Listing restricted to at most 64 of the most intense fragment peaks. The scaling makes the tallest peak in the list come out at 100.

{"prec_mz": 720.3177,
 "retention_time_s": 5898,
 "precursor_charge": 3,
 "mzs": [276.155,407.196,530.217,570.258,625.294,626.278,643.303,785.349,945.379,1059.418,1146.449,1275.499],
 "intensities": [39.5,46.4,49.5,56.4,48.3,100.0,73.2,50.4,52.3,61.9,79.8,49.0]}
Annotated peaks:
y2 276.155
y3 407.196
y4 570.258
y6 785.349
y7 945.379
y8 1059.418
y9 1146.449
y10 1275.499
b5 530.217
b6 643.303
b6-H2O 625.294
b6-NH3 626.278
Possible peptides:
1. QEASNLLQESNC(cam)SQYMEK - secure, 99%
Modifications: carbamidomethylation on C12 | Intensity explained: 100% | Source protein: Cullin-2 (CUL2, Q13617) | Protein positions: 221-238 | Protein's organism: Homo sapiens | Neutral mass: 2157.931 Da | Stretches of unproven order: Q1-N5, L7-Q8, S13-Q14, E17-K18

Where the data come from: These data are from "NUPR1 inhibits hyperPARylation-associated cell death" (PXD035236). Organism(s): Homo sapiens. Sample conditions: strain: MiaPaCa-2; material: cell lysate immunoprecipitate; treatment: glucose starvation; time: 24 h; extract: anti-GFP immunoprecipitation (GFP-Trap). The sample was digested using trypsin. Spectra from Q Exactive Plus, fragmentation method HCD.